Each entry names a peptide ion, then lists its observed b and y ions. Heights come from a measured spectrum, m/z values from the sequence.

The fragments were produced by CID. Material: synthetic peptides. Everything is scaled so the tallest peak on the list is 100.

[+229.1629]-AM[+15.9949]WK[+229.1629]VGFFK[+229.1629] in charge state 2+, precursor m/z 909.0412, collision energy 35
301.207	10	b1
376.276	32	y1
413.755	2	y5++
448.243	5	b2
523.344	27	y2
574.339	2	b6++
592.384	3	y6++
634.322	8	b3
647.873	7	b7++
670.413	13	y3
685.423	27	y7++
721.407	13	b8++
727.434	100	y4
758.941	18	y8++
826.502	52	y5
991.580	26	b4
1090.648	27	b5
1147.670	9	b6
1183.760	17	y6
1294.738	16	b7
1369.840	14	y7
1441.807	20	b8
1516.875	5	y8

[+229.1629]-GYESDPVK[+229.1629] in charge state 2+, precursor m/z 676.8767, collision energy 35
287.192	1	b1
376.276	12	y1
450.255	2	b2
572.397	94	y3
579.298	7	b3
666.330	2	b4
774.456	4	y5
781.357	100	b5
903.498	2	y6
977.478	5	b7

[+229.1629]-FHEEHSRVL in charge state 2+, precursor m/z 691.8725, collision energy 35
231.170	1	y2
370.706	1	y6++
377.239	19	b1
387.271	3	y3
455.224	8	b5++
474.303	10	y4
498.740	8	b6++
503.757	8	y8++
514.298	16	b2
576.791	100	b7++
611.362	46	y5
626.325	56	b8++
643.340	43	b3
740.405	36	y6
772.383	41	b4
869.448	17	y7
909.442	11	b5
996.474	4	b6
1006.506	41	y8

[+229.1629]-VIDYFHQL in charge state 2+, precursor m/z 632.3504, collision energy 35
260.160	3	y2
329.239	2	b1
397.219	7	y3
442.323	1	b2
468.235	1	y7++
502.774	35	b6++
544.288	8	y4
557.350	29	b3
566.803	100	b7++
707.351	12	y5
720.413	5	b4
867.481	28	b5
935.462	1	y7
1004.540	18	b6

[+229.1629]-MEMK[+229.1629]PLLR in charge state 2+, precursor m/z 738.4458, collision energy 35
288.203	2	y2
361.211	23	b1
401.287	1	y3
428.303	5	y5++
489.779	23	b4++
490.253	52	b2
493.823	50	y6++
498.340	65	y4
538.306	3	b5++
558.344	18	y7++
594.848	43	b6++
621.294	19	b3
651.390	100	b7++
855.598	17	y5
978.552	44	b4
986.638	52	y6
1075.604	4	b5
1115.681	42	y7
1188.688	13	b6
1301.773	63	b7

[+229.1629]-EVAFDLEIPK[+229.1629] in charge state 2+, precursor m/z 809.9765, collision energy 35
359.213	14	b1
376.276	12	y1
458.281	13	b2
472.287	5	y6++
473.328	100	y2
529.318	15	b3
586.413	19	y3
676.387	12	b4
715.455	9	y4
791.414	58	b5
828.539	32	y5
904.498	13	b6
943.566	10	y6
1033.540	50	b7
1090.635	10	y7
1146.624	49	b8
1161.672	10	y8
1260.740	7	y9